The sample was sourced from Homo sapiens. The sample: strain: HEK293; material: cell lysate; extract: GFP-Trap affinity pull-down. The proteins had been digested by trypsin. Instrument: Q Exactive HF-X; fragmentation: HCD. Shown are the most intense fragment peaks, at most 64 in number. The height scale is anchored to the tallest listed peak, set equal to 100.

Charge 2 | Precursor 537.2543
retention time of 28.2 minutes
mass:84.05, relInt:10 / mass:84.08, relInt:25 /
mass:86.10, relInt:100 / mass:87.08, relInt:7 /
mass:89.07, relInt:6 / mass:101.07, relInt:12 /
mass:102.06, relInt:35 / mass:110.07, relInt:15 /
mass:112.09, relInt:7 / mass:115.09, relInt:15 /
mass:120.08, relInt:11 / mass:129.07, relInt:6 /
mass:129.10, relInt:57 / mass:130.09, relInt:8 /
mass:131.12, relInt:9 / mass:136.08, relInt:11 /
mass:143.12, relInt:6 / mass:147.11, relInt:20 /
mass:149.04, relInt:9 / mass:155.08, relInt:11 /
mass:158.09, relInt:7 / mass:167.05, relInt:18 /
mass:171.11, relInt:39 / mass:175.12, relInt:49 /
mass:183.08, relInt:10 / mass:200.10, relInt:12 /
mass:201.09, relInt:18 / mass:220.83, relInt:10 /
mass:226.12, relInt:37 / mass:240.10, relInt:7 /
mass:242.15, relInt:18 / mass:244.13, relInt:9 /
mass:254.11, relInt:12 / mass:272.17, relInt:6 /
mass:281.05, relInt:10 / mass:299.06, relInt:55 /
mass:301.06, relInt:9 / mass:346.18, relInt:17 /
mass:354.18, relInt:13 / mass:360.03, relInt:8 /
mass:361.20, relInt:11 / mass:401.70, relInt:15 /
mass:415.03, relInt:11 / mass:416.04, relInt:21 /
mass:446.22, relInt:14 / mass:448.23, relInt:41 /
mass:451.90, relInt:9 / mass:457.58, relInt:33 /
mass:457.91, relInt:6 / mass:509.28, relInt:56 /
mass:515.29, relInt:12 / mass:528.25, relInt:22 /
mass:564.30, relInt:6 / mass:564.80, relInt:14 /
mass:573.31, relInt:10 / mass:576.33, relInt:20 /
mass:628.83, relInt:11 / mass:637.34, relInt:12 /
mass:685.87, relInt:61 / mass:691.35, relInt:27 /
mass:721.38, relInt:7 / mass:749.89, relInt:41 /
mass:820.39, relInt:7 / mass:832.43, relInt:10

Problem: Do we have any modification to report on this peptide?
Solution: Affirmative: cyclisation to pyroglutamate on the N-terminus.

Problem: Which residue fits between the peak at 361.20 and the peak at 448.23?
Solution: The gap equals 87.03 and corresponds to serine (S), which has a residue mass of 87.03.

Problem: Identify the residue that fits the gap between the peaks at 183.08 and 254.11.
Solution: Gap: 71.03 | Match: alanine (A) | Residue mass: 71.04

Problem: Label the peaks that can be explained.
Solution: 175.12 (y1 +R), 361.20 (y2 +W), 448.23 (y3 +S), 576.33 (y4 +K), 691.35 (y5 +D), 346.18 (y5²⁺), 820.39 (y6 +E), 446.22 (y7²⁺ +A), 183.08 (b2 +[-17.0265]-QA), 254.11 (b3 +A), 158.09 (y1-NH3), 401.70 (y6-H2O²⁺), 84.05 (a1), 155.08 (a2), 226.12 (a3), 528.25 (precursor-H2O²⁺), 84.08 (immonium K-NH3), 101.07 (immonium Q), 102.06 (immonium E), 112.09 (immonium R-NH3)

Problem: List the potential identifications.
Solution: [-17.0265]-QAAEDKSWR [firm]

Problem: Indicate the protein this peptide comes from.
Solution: Serine/threonine-protein phosphatase 2A 65 kDa regulatory subunit A alpha isoform (PPP2R1A, P30153), residues 250 to 258 (not unique: other genes encoding it, 1).

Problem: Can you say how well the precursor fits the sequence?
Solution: From the calculated m/z, 537.2542, an error of +0.3 ppm follows.